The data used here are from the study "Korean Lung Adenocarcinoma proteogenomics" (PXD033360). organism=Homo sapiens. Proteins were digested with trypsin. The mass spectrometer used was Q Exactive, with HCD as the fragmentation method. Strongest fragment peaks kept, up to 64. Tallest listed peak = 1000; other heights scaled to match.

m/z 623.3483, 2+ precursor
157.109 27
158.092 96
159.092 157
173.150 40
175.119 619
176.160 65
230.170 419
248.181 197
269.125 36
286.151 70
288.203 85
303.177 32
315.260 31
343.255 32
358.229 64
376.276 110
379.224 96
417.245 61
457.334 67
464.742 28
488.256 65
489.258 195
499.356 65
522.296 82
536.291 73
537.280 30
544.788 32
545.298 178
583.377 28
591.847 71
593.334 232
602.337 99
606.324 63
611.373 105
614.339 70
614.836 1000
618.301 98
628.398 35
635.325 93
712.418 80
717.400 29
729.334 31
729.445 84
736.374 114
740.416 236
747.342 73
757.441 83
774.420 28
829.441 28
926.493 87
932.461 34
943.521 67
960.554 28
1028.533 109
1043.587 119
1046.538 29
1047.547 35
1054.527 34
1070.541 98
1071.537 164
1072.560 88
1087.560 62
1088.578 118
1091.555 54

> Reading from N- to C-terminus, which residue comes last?
R (arginine).

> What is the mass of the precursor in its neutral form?
First m/z − 1.00728, then × 2: 1244.682 Da.

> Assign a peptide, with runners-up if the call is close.
[TMT6plex]-LREEWQR, 0.99

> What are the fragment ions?
157.109 y1-H2O
158.092 y1-NH3
159.092 imm W
175.119 y1
230.170 cleaved tag
286.151 y2-NH3
303.177 y2
315.260 a1
343.255 b1
379.224 b4++
489.258 y3
499.356 b2
536.291 b6++
611.373 b3-NH3
614.339 precursor-H2O++
614.836 precursor-NH3++
618.301 y4
628.398 b3
729.334 y5-H2O
729.445 a4
740.416 b4-NH3
747.342 y5
757.441 b4
926.493 b5-NH3
943.521 b5

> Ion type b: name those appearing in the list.
b1, b2, b3, b4, b5 and b6.

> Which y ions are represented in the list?
y1, y2, y3, y4 and y5.

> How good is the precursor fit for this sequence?
Theoretical m/z 623.3487; mass error -0.7 ppm.